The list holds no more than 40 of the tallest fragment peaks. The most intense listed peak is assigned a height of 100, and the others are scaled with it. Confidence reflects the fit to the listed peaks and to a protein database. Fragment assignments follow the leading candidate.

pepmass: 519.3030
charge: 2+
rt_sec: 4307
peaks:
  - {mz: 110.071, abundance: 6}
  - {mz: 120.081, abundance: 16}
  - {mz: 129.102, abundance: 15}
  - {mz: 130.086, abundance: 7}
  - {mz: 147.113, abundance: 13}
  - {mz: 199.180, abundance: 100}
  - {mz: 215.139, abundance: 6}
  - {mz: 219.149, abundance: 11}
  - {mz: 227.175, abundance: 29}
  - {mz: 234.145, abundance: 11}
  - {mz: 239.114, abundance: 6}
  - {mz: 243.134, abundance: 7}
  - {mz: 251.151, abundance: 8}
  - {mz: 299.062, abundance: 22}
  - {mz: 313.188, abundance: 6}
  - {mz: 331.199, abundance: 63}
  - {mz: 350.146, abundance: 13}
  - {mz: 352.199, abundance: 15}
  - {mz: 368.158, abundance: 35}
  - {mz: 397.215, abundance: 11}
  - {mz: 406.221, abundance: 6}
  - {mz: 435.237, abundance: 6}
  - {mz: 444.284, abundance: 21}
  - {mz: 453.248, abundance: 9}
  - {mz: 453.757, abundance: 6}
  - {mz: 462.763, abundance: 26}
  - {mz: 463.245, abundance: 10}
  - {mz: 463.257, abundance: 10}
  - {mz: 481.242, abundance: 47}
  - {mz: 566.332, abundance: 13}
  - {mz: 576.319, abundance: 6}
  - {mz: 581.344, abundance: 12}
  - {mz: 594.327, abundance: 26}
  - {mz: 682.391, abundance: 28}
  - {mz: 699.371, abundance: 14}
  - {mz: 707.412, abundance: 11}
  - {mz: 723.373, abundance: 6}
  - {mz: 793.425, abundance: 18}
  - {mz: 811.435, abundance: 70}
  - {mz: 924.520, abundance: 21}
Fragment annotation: y1 = 147.113; y2 = 234.145; y3 = 331.199; y4 = 444.284; y5 = 581.344; y6 = 682.391; y7 = 811.435; y7 2+ = 406.221; y8 = 924.520; y8 2+ = 462.763; b2 = 227.175; b5 = 594.327; b6 = 707.412; y1-H2O = 129.102; y1-NH3 = 130.086; y3-H2O = 313.188; y7-H2O = 793.425; y7-H2O 2+ = 397.215; y8-H2O 2+ = 453.757; b5-H2O = 576.319; a2 = 199.180; a5 = 566.332; internal LE-CO = 215.139; internal TH = 239.114; internal LE = 243.134; internal HL = 251.151; internal ETH-H2O = 350.146; internal THL = 352.199; internal ETH = 368.158; internal HLPS = 435.237; internal LETH = 481.242; imm H = 110.071
Best hit: LLETHLPSK, probability 99%
Mods: none; Chemical formula: C47H80N12O14; Monoisotopic mass: 1036.5917 Da; Share of listed intensity explained: 87%; Species: Homo sapiens; Precursor neutral mass: 1036.591 Da; Specificity: one end was not made by the enzyme

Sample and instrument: Sample: Homo sapiens. The sample: material: immortalized podocytes, streptavidin pulldown. Proteins were proteolysed with trypsin. Note that the instrument was Orbitrap Fusion.